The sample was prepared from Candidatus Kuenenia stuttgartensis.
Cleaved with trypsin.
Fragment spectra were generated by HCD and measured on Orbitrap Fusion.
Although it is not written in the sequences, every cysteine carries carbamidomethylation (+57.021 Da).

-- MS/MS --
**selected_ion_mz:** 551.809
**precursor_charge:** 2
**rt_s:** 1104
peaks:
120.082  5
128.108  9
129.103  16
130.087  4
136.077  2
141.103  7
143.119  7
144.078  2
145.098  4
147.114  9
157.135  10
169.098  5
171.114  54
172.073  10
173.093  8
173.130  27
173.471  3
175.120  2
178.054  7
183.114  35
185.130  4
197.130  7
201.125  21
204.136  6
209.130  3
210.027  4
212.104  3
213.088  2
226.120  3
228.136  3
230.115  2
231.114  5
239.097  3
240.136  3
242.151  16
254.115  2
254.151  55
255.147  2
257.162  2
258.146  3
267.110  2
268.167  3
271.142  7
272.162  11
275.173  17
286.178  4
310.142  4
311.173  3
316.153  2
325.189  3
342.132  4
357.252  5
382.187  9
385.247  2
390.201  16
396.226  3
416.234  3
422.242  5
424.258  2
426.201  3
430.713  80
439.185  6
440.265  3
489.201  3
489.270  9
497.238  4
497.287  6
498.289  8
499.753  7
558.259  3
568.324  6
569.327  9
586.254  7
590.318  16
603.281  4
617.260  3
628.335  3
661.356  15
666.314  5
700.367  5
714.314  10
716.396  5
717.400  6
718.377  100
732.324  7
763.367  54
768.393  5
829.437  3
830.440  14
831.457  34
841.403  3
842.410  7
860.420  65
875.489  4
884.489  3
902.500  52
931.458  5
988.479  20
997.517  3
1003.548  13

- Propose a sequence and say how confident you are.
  {"VTALGATVDAGK": "99%"}

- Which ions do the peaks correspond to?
  147.114 -> y(1); 204.136 -> y(2); 275.173 -> y(3); 390.201 -> y(4); 489.270 -> y(5); 590.318 -> y(6); 661.356 -> y(7); 718.377 -> y(8); 831.457 -> y(9); 416.234 -> y(9) 2+; 902.500 -> y(10); 1003.548 -> y(11); 201.125 -> b(2); 272.162 -> b(3); 385.247 -> b(4); 129.103 -> y(1)-H2O; 130.087 -> y(1)-NH3; 257.162 -> y(3)-H2O; 258.146 -> y(3)-NH3; 700.367 -> y(8)-H2O; 884.489 -> y(10)-H2O; 183.114 -> b(2)-H2O; 254.151 -> b(3)-H2O; 424.258 -> b(5)-H2O; 173.130 -> a(2); 357.252 -> a(4); 143.119 -> int LG-CO; 145.098 -> int TA-CO; 157.135 -> int AL-CO; 171.114 -> int LG; 173.093 -> int TA; 185.130 -> int AL; 212.104 -> int GAT-H2O; 230.115 -> int GAT; 242.151 -> int ALG; 268.167 -> int TAL-H2O; 286.178 -> int TAL; 316.153 -> int TVD

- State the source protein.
  Pseudouridine synthase (rluB, Q1Q1Q0, Kuenenia stuttgartiensis), residues 36 to 47; it is shared, with other genes numbering 1.